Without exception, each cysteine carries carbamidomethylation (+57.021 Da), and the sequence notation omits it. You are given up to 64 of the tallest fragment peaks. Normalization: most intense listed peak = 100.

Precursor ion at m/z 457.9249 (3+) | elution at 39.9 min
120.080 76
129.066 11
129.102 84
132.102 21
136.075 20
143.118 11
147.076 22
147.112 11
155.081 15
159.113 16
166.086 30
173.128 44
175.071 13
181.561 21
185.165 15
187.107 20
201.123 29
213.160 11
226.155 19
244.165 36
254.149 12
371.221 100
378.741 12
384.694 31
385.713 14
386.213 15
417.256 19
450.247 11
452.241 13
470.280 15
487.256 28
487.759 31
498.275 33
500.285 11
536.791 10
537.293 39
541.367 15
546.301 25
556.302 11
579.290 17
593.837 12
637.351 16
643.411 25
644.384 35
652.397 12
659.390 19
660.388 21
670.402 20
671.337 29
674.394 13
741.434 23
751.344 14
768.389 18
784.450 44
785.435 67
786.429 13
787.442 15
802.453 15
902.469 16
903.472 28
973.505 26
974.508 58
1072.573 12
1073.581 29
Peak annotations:
417.256 y_3
546.301 y_4
787.442 y_6
902.469 y_7
973.505 y_8
487.256 y_8(2+)
1072.573 y_9
536.791 y_9(2+)
187.107 b_2
385.713 y_6-17(2+)
159.113 a_2
487.759 y_8(2+) M+1
First choice: VSIVADQLEKNR
Estimated confidence: very likely, 90%
Other contenders: nothing close
PTMs: none | Elemental formula: C58H102N18O20 | Calculated monoisotopic mass: 1370.7518 Da | Bond coverage: 7 of 11 | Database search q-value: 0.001 | Precursor neutral mass: 1370.753 Da | Stretches of unproven order: V1-S2, Q7-L8, K10-R12

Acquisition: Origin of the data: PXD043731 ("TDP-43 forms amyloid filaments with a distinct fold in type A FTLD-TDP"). Organism(s): Homo sapiens. The proteins had been digested by chymotrypsin. Instrument used: Orbitrap Eclipse. Fragmentation used: HCD.